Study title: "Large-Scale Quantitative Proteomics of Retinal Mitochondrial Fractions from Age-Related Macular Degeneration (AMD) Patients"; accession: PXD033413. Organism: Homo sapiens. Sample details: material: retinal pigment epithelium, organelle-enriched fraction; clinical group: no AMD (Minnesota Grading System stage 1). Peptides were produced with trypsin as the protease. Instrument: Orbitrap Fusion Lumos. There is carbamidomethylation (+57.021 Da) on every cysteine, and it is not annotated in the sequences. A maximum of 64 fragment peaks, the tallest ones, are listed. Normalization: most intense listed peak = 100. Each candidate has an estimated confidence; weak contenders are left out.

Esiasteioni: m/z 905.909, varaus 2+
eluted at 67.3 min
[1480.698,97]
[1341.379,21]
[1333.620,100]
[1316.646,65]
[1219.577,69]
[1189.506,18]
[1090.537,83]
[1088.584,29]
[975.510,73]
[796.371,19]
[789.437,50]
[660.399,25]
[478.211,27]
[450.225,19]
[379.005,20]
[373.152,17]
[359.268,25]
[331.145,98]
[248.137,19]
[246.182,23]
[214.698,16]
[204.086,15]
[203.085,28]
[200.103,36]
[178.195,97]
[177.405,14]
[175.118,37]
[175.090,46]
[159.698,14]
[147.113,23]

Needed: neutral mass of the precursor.
1809.803 Da, calculated as (m/z − 1.00728) × 2.

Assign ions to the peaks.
{"1333.620": "y12", "331.145": "b3", "1480.698": "y13", "1090.537": "y10", "975.510": "y9", "1219.577": "y11", "789.437": "y7", "175.090": "a2", "200.103": "internal-AQ", "203.085": "b2", "478.211": "b4", "359.268": "y3", "660.399": "y6", "147.113": "y1", "246.182": "y2", "796.371": "y14-NH3 2+"}

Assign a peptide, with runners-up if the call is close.
MAQFNEDGEEATELVK
ID confidence: confident, 99%
Close rivals: none